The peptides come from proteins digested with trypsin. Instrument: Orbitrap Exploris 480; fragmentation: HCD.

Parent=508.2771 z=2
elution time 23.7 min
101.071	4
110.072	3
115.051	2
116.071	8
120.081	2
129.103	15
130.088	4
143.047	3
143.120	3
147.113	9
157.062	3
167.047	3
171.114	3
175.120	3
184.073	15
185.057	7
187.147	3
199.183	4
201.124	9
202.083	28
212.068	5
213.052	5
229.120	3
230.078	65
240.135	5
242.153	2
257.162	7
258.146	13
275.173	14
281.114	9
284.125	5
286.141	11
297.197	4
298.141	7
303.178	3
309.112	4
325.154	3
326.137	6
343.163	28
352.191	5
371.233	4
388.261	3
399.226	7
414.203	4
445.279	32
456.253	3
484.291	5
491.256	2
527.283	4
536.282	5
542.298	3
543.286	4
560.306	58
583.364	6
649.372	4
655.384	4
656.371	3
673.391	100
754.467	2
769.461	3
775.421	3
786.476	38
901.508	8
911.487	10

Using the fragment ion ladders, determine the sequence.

The precursor is at m/z 508.2771, its charge is 2+, and its neutral mass is 1014.540 Da.

y series, read from the C-terminus, beginning at water plus a proton (19.018):
y1 147.113: +128.095 = K
y2 275.173: +128.060 = Q
y3 388.261: +113.088 = L/I
y4 445.279: +57.018 = G
y5 560.306: +115.027 = D
y6 673.391: +113.085 = L/I
y7 786.476: +113.085 = L/I
y8 901.508: +115.032 = D
Remaining mass between the last y ion and MH+: 114.04 = N

We read the b series from the N-terminus, starting from a proton (1.007):
b2 230.078: +229.071 = tentatively D + N, order unknown
b3 343.163: +113.085 = L/I

The assignment is NDIIDGLQK, and calculation gives its mass as 1014.535 Da. The steps do not tell L from I, so the letters chosen there are not shown by the ladders.

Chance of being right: 99%
Fragment ions: 101.071 is imm(Q); 129.103 is y1-H2O; 130.088 is y1-NH3; 143.120 is int GL-CO; 147.113 is y1; 171.114 is int GL; 201.124 is int DI-CO; 202.083 is a2; 212.068 is b2-H2O; 213.052 is b2-NH3; 229.120 is int DI; 230.078 is b2; 242.153 is int LQ; 257.162 is y2-H2O; 258.146 is y2-NH3; 275.173 is y2; 286.141 is int IDG; 325.154 is b3-H2O; 326.137 is b3-NH3; 343.163 is b3; 371.233 is y3-NH3; 388.261 is y3; 399.226 is int IIDG; 414.203 is int DGLQ; 445.279 is y4; 542.298 is y5-H2O; 560.306 is y5; 655.384 is y6-H2O; 656.371 is y6-NH3; 673.391 is y6; 786.476 is y7; 901.508 is y8